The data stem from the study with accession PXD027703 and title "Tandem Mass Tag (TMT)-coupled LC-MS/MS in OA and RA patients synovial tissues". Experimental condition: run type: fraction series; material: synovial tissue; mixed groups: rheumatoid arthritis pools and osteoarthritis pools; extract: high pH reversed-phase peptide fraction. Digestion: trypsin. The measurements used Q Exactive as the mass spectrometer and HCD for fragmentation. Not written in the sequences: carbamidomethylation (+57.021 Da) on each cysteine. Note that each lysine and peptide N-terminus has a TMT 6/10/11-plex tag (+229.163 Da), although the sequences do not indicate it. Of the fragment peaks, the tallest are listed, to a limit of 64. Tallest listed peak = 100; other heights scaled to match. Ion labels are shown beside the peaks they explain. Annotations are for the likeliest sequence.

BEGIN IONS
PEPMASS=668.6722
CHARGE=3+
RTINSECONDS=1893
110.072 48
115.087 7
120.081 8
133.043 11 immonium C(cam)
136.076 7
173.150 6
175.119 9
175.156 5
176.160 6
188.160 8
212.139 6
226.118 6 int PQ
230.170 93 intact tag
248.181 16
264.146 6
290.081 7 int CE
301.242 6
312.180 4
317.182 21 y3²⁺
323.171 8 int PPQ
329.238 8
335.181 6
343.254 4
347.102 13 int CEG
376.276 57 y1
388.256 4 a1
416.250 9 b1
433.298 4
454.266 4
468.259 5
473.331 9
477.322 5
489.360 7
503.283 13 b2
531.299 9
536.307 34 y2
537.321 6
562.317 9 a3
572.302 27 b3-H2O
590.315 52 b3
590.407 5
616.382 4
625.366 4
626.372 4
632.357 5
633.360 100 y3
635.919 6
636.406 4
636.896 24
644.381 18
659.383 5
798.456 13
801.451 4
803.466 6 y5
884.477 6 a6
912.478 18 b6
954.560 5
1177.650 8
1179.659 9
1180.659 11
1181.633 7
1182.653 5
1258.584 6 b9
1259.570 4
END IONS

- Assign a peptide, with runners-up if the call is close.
  * WSSPPQCEGLPCK [99%]

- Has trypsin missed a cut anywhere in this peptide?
  No site was missed.

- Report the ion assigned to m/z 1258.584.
  The peak at m/z 1258.584 comes from b9, that is, the first 9 residues (WSSPPQCEG), charge 1+.

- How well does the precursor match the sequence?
  Calculated m/z 668.6743 implies an error of -3.1 ppm.

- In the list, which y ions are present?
  y1, y2, y3 and y5.